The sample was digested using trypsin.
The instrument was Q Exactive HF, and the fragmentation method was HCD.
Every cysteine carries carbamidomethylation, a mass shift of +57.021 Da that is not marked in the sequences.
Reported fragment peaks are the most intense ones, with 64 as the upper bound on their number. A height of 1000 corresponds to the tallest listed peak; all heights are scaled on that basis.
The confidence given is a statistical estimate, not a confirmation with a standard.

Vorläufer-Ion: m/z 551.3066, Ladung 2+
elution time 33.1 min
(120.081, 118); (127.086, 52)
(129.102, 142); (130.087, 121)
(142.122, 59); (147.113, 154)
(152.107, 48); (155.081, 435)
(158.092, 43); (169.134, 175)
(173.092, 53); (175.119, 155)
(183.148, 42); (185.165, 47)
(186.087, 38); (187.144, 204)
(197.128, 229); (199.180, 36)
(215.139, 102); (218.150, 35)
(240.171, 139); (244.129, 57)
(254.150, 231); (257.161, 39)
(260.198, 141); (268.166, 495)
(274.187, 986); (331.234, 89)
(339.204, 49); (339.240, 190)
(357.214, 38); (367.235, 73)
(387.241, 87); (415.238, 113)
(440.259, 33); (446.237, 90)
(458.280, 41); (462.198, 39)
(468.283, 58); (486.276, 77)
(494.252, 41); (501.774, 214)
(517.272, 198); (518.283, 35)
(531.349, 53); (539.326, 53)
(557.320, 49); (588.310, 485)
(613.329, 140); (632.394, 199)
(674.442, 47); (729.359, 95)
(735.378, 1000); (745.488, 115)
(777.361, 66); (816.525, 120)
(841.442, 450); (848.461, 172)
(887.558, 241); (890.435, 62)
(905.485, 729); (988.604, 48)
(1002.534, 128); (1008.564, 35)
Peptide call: VPGIFAAGDVR, 0.99
Modifications: none
Molecular formula: C50H80N14O14
Theoretical neutral mass: 1100.5978 Da
Precursor mass error: +0.7 ppm
Cleavages seen: 9 of 10
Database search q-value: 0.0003
Precursor neutral mass: 1100.599 Da
Order not shown by the fragments: G8-D9
Annotation:
* 175.119 = y1
* 274.187 = y2
* 446.237 = y4
* 517.272 = y5
* 588.310 = y6
* 735.378 = y7
* 848.461 = y8
* 905.485 = y9
* 1002.534 = y10
* 501.774 = y10²⁺
* 197.128 = b2
* 254.150 = b3
* 367.235 = b4
* 158.092 = y1-NH3
* 257.161 = y2-NH3
* 169.134 = a2
* 339.240 = a4
* 127.086 = internal PG-CO
* 155.081 = internal PG
* 268.166 = internal PGI
* 120.081 = imm. F